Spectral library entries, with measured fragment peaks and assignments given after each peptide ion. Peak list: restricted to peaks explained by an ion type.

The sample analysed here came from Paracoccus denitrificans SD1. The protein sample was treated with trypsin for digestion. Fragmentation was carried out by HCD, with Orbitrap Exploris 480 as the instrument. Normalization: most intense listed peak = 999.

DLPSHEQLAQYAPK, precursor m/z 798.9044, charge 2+
Mz 110.072 | intensity 118 | label imm. H
Mz 129.102 | intensity 110 | label y(1)-H2O
Mz 136.076 | intensity 181 | label imm. Y
Mz 147.113 | intensity 113 | label y(1)
Mz 185.093 | intensity 28 | label int. PS
Mz 201.123 | intensity 198 | label a(2)
Mz 226.155 | intensity 144 | label y(2)-H2O
Mz 229.118 | intensity 34 | label b(2)
Mz 244.165 | intensity 972 | label y(2)
Mz 315.202 | intensity 171 | label y(3)
Mz 363.163 | intensity 22 | label int. AQY
Mz 478.264 | intensity 79 | label y(4)
Mz 496.244 | intensity 27 | label b(9)^2+
Mz 522.266 | intensity 25 | label a(5)
Mz 532.258 | intensity 22 | label b(5)-H2O
Mz 550.264 | intensity 21 | label b(5)
Mz 560.273 | intensity 26 | label b(10)^2+
Mz 592.808 | intensity 207 | label y(10)^2+
Mz 606.322 | intensity 39 | label y(5)
Mz 636.321 | intensity 105 | label y(11)^2+
Mz 675.845 | intensity 30 | label y(12)-H2O^2+
Mz 676.340 | intensity 74 | label y(12)-NH3^2+
Mz 677.356 | intensity 102 | label y(6)
Mz 679.309 | intensity 31 | label b(6)
Mz 684.849 | intensity 999 | label y(12)^2+
Mz 692.339 | intensity 33 | label int. PSHEQL
Mz 741.390 | intensity 180 | label y(13)^2+
Mz 789.894 | intensity 68 | label precursor-H2O^2+
Mz 807.358 | intensity 30 | label b(7)
Mz 918.502 | intensity 105 | label y(8)
Mz 920.445 | intensity 87 | label b(8)
Mz 991.488 | intensity 124 | label b(9)
Mz 1047.547 | intensity 246 | label y(9)
Mz 1119.538 | intensity 147 | label b(10)
Mz 1184.606 | intensity 82 | label y(10)
Mz 1271.645 | intensity 119 | label y(11)
Mz 1282.611 | intensity 139 | label b(11)
Mz 1353.642 | intensity 219 | label b(12)
Mz 1368.691 | intensity 105 | label y(12)
Certainty: 99%

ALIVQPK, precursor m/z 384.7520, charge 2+
Mz 70.066 | intensity 135 | label imm. P
Mz 72.082 | intensity 55 | label imm. V
Mz 84.045 | intensity 15 | label imm. Q-NH3
Mz 84.082 | intensity 23 | label imm. K-NH3
Mz 86.097 | intensity 999 | label imm. L/I
Mz 101.071 | intensity 90 | label imm. Q
Mz 129.102 | intensity 33 | label y(1)-H2O
Mz 147.113 | intensity 28 | label y(1)
Mz 157.133 | intensity 883 | label a(2)
Mz 185.128 | intensity 309 | label b(2)
Mz 185.164 | intensity 50 | label int. IV-CO
Mz 199.180 | intensity 73 | label int. LI-CO
Mz 213.159 | intensity 49 | label int. IV
Mz 226.155 | intensity 50 | label y(2)-H2O
Mz 227.176 | intensity 26 | label int. LI
Mz 228.134 | intensity 34 | label int. VQ
Mz 244.165 | intensity 518 | label y(2)
Mz 292.692 | intensity 37 | label y(5)^2+
Mz 298.212 | intensity 18 | label b(3)
Mz 341.218 | intensity 74 | label int. IVQ
Mz 354.214 | intensity 65 | label y(3)-H2O
Mz 355.197 | intensity 83 | label y(3)-NH3
Mz 372.224 | intensity 64 | label y(3)
Mz 471.292 | intensity 224 | label y(4)
Mz 584.376 | intensity 381 | label y(5)
Mz 697.466 | intensity 21 | label y(6)
Certainty: 99%

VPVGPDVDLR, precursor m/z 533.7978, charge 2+
Mz 86.097 | intensity 662 | label imm. L/I
Mz 169.134 | intensity 999 | label a(2)
Mz 175.119 | intensity 287 | label y(1)
Mz 197.129 | intensity 779 | label b(2)
Mz 254.149 | intensity 122 | label int. PVG
Mz 288.203 | intensity 739 | label y(2)
Mz 484.264 | intensity 495 | label y(9)^2+
Mz 502.298 | intensity 74 | label y(4)
Mz 617.324 | intensity 380 | label y(5)
Mz 714.381 | intensity 158 | label y(6)
Mz 771.400 | intensity 775 | label y(7)
Mz 870.470 | intensity 379 | label y(8)
Mz 967.524 | intensity 86 | label y(9)
Certainty: 99%

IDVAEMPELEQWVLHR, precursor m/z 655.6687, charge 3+
Mz 143.118 | intensity 75 | label int. VA-CO
Mz 159.092 | intensity 36 | label imm. W
Mz 171.113 | intensity 149 | label int. VA
Mz 173.092 | intensity 45 | label int. AE-CO
Mz 175.119 | intensity 194 | label y(1)
Mz 187.108 | intensity 103 | label int. DV-CO
Mz 199.108 | intensity 62 | label int. PE-CO
Mz 201.087 | intensity 239 | label int. AE
Mz 201.123 | intensity 299 | label a(2)
Mz 215.103 | intensity 131 | label int. DV
Mz 227.102 | intensity 186 | label int. PE
Mz 229.118 | intensity 564 | label b(2)
Mz 233.095 | intensity 60 | label int. EM-CO
Mz 261.089 | intensity 31 | label int. EM
Mz 286.139 | intensity 113 | label int. DVA
Mz 300.155 | intensity 253 | label int. VAE
Mz 300.191 | intensity 27 | label a(3)
Mz 312.177 | intensity 192 | label y(2)
Mz 328.187 | intensity 141 | label b(3)
Mz 332.128 | intensity 52 | label int. AEM
Mz 340.186 | intensity 98 | label int. PEL
Mz 358.142 | intensity 44 | label int. EMP
Mz 415.182 | intensity 186 | label int. DVAE
Mz 425.262 | intensity 263 | label y(3)
Mz 469.230 | intensity 69 | label int. PELE
Mz 471.226 | intensity 29 | label int. MPEL
Mz 524.330 | intensity 138 | label y(4)
Mz 528.263 | intensity 24 | label b(5)
Mz 540.801 | intensity 52 | label y(8)^2+
Mz 597.288 | intensity 47 | label int. PELEQ
Mz 605.322 | intensity 48 | label y(9)^2+
Mz 644.843 | intensity 47 | label y(10)-H2O^2+
Mz 645.336 | intensity 47 | label y(10)-NH3^2+
Mz 653.848 | intensity 999 | label y(10)^2+
Mz 710.410 | intensity 191 | label y(5)
Mz 719.369 | intensity 265 | label y(11)^2+
Mz 774.883 | intensity 58 | label y(12)-H2O^2+
Mz 783.891 | intensity 95 | label y(12)^2+
Mz 819.407 | intensity 177 | label y(13)^2+
Mz 821.442 | intensity 23 | label y(6)-NH3
Mz 838.468 | intensity 194 | label y(6)
Mz 868.943 | intensity 72 | label y(14)^2+
Mz 869.446 | intensity 87 | label y(14)^2+ 13C
Mz 967.511 | intensity 266 | label y(7)
Mz 1080.594 | intensity 165 | label y(8)
Mz 1209.641 | intensity 92 | label y(9)
Mz 1289.652 | intensity 39 | label y(10)-NH3
Mz 1306.690 | intensity 819 | label y(10)
Mz 1437.735 | intensity 73 | label y(11)
Certainty: 99%

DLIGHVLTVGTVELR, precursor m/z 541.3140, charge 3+
Mz 158.092 | intensity 31 | label y(1)-NH3
Mz 175.119 | intensity 302 | label y(1)
Mz 195.088 | intensity 160 | label int. GH
Mz 201.123 | intensity 999 | label a(2)
Mz 213.160 | intensity 28 | label int. VL
Mz 215.139 | intensity 63 | label int. LT
Mz 229.118 | intensity 229 | label b(2)
Mz 237.133 | intensity 29 | label int. HV
Mz 243.134 | intensity 41 | label int. EL
Mz 258.661 | intensity 47 | label y(4)^2+
Mz 271.176 | intensity 33 | label y(2)-NH3
Mz 288.204 | intensity 237 | label y(2)
Mz 294.156 | intensity 42 | label int. GHV
Mz 308.170 | intensity 237 | label int. IGH
Mz 309.180 | intensity 38 | label y(5)^2+
Mz 328.690 | intensity 167 | label y(6)-H2O^2+
Mz 407.238 | intensity 119 | label int. IGHV
Mz 417.246 | intensity 374 | label y(3)
Mz 508.283 | intensity 102 | label a(5)
Mz 516.314 | intensity 226 | label y(4)
Mz 536.283 | intensity 154 | label b(5)
Mz 607.354 | intensity 113 | label a(6)
Mz 617.361 | intensity 229 | label y(5)
Mz 635.346 | intensity 235 | label b(6)
Mz 640.867 | intensity 34 | label y(12)^2+
Mz 656.373 | intensity 208 | label y(6)-H2O
Mz 674.383 | intensity 963 | label y(6)
Mz 697.410 | intensity 47 | label y(13)^2+
Mz 748.436 | intensity 183 | label b(7)
Mz 755.437 | intensity 56 | label y(7)-H2O
Mz 773.453 | intensity 219 | label y(7)
Mz 831.468 | intensity 366 | label b(8)-H2O
Mz 849.480 | intensity 164 | label b(8)
Mz 856.492 | intensity 127 | label y(8)-H2O
Mz 874.497 | intensity 158 | label y(8)
Mz 969.576 | intensity 142 | label y(9)-H2O
Mz 987.587 | intensity 142 | label y(9)
Mz 1086.651 | intensity 111 | label y(10)
Certainty: 99%

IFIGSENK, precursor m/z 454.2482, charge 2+
Mz 84.045 | intensity 84 | label imm. E-H2O
Mz 84.081 | intensity 199 | label imm. K-NH3
Mz 86.097 | intensity 999 | label imm. L/I
Mz 102.055 | intensity 55 | label imm. E
Mz 120.081 | intensity 246 | label imm. F
Mz 129.102 | intensity 277 | label y(1)-H2O
Mz 130.087 | intensity 40 | label y(1)-NH3
Mz 143.118 | intensity 41 | label int. IG-CO
Mz 147.113 | intensity 94 | label y(1)
Mz 171.113 | intensity 25 | label int. IG
Mz 233.165 | intensity 404 | label a(2)
Mz 244.129 | intensity 27 | label y(2)-NH3
Mz 261.159 | intensity 223 | label b(2)
Mz 372.193 | intensity 23 | label y(3)-H2O
Mz 477.228 | intensity 31 | label y(4)
Mz 534.252 | intensity 179 | label y(5)
Mz 647.335 | intensity 226 | label b(6)
Mz 794.405 | intensity 87 | label y(7)
Certainty: 99%